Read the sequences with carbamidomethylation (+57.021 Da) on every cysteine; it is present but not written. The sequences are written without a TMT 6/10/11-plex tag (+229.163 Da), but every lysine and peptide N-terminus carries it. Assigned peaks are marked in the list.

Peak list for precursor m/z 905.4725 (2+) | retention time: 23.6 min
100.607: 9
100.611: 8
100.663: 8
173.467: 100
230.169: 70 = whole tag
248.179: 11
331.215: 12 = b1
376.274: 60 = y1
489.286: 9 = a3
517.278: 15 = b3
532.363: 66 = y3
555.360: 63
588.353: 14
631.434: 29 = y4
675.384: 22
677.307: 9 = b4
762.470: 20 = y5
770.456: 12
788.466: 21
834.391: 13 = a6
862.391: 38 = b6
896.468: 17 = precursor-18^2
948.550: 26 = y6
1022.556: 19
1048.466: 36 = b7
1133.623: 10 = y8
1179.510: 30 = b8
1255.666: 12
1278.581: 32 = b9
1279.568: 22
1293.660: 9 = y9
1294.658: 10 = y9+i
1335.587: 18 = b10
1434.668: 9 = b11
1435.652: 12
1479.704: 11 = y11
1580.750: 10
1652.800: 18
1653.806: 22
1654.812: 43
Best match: TGECGQWMVGVK (0.99)
Mods: only the fixed ones
Calculated monoisotopic mass: 1808.9319 Da
Mass error: -0.8 ppm
Share of listed intensity explained: 56%
Cleavages seen: 9 of 11
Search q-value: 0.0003
Order not shown by the fragments: G2-E3, G5-Q6
Likely also present: SASLSLPPGTDPAVIR (2+), giving y5 555.360, b4 588.353, b5 675.384, b6 788.466, y10 1022.556, b11 1255.666

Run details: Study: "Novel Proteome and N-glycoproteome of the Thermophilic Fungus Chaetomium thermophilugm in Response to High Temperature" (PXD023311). Sample from Thermochaetoides thermophila. Conditions of this sample: strain: CGMCC 3.17990; material: mycelium; medium: CCM medium; time: 3 days growth; temperature: 30, 50 and 55 °C mixed in one TMT set; fraction: 11. Digestion enzyme: trypsin. Note that the data were acquired on Q Exactive Plus with HCD fragmentation.